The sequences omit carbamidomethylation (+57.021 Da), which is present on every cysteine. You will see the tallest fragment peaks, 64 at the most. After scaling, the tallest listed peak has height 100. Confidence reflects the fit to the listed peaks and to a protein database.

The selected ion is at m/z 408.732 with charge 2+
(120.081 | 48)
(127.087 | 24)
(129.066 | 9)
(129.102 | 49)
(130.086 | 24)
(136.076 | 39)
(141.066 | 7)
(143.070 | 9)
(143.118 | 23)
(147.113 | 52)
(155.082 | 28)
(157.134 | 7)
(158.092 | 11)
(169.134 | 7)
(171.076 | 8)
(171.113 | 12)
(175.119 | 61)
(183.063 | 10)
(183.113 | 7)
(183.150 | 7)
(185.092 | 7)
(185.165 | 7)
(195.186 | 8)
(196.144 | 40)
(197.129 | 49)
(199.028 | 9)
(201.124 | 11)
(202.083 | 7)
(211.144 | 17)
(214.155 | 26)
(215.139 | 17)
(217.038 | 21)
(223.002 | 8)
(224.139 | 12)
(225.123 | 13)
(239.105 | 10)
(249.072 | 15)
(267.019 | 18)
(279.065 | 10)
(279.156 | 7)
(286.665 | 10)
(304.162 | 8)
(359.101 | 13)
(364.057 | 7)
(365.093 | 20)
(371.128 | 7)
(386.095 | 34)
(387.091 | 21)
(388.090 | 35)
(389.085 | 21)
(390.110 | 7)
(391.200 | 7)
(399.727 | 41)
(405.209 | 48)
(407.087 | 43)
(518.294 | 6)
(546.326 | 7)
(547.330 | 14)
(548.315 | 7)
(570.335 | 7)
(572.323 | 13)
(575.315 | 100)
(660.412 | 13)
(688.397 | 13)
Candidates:
#1 QLGLTER [99%]
Formula: C34H61N11O12; Protein's organism: Homo sapiens; Order not shown by the fragments: none
Peak identities: y5 at 575.315; y1 at 175.119; y3 at 405.209; prec-H2O(2+) at 399.727; a2 at 214.155; y6 at 688.397; b2-NH3 at 225.123; b2-H2O at 224.139; y1-NH3 at 158.092; y2 at 304.162; y5-H2O(2+) at 279.156; y4 at 518.294

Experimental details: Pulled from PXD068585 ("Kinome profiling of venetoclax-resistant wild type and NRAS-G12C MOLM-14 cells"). Origin (species): Homo sapiens. Experimental condition: strain: MOLM-14; material: cells; genotype: NRAS G12C; extract: multiplexed kinase inhibitor bead enrichment. Proteolysis: trypsin. Recorded with HCD fragmentation (instrument: Q Exactive HF).